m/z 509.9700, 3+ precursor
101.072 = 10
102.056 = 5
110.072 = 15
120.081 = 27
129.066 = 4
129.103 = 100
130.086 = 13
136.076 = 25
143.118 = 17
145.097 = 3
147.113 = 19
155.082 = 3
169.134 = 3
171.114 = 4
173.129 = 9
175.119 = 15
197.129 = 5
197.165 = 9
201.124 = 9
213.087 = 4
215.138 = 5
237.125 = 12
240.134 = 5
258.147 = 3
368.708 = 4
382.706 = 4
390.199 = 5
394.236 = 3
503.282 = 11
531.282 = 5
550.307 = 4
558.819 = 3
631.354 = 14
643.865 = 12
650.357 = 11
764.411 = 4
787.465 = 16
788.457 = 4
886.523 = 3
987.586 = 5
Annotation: y_1 at 147.113 | y_3 at 390.199 | y_4 at 503.282 | y_7 at 787.465 | y_7++ at 394.236 | y_8 at 886.523 | y_9 at 987.586 | y_10++ at 558.819 | y_12++ at 643.865 | y_1-H2O at 129.103 | y_1-NH3 at 130.086 | y_2-H2O at 258.147 | y_10-NH3++ at 550.307 | E immonium at 102.056
Sequences that fit:
* KIGLETVGVKINEK, probable
Mods: none; Chemical formula: C68H122N18O21; Error: -9.8 ppm; Intensity explained: 47%; Backbone bonds with an ion: 8 of 13; Species: Homo sapiens; Observed mass: 1526.888 Da

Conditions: Sample source (organism): Homo sapiens. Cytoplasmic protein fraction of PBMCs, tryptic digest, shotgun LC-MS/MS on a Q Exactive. Conditions of this sample: material: peripheral blood mononuclear cells; treatment: inflammatory stimulation plus dexamethasone; extract: cytoplasmic proteins. The peptides result from digestion with trypsin. Dissociation method: HCD.